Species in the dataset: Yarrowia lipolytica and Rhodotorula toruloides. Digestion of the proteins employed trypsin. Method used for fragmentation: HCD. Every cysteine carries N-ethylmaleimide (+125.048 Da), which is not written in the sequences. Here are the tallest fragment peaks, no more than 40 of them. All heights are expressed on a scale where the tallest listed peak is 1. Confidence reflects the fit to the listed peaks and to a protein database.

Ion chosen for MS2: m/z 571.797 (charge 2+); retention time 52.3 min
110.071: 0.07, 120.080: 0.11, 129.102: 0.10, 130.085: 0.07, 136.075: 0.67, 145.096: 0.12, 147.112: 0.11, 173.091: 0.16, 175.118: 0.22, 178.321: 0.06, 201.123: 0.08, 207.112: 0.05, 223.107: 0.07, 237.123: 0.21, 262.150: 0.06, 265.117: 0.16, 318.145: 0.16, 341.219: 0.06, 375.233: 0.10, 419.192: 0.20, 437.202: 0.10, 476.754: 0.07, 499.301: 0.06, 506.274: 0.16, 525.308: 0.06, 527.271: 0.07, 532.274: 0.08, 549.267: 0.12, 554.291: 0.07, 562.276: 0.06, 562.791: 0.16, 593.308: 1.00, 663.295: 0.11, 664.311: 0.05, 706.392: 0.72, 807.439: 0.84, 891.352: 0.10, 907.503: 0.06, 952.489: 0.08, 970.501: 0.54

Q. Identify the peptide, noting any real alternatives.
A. ATYTISMISR (0.99)

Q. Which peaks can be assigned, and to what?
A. 136.075 Y immonium, 145.096 a2, 173.091 b2, 175.118 y1, 201.123 internal-IS, 237.123 internal-TY-CO, 262.150 y2, 265.117 internal-TY, 318.145 b3-H2O, 375.233 y3, 419.192 b4-H2O, 437.202 b4, 476.754 y8-H2O++, 506.274 y4, 527.271 y9-H2O++, 532.274 b5-H2O, 562.791 prec-H2O++, 593.308 y5, 706.392 y6, 807.439 y7, 952.489 y8-H2O, 970.501 y8

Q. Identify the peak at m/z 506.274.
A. The peak at m/z 506.274 belongs to y4, i.e. the last 4 residues (MISR), charge 1+.

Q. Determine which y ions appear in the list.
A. y1, y2, y3, y4, y5, y6, y7 and y8.

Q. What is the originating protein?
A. Aminopeptidase (RHTO0S_03e05908g, A0A061AS54, Rhodotorula toruloides), residues 163 to 172; it is shared, with other genes numbering 1.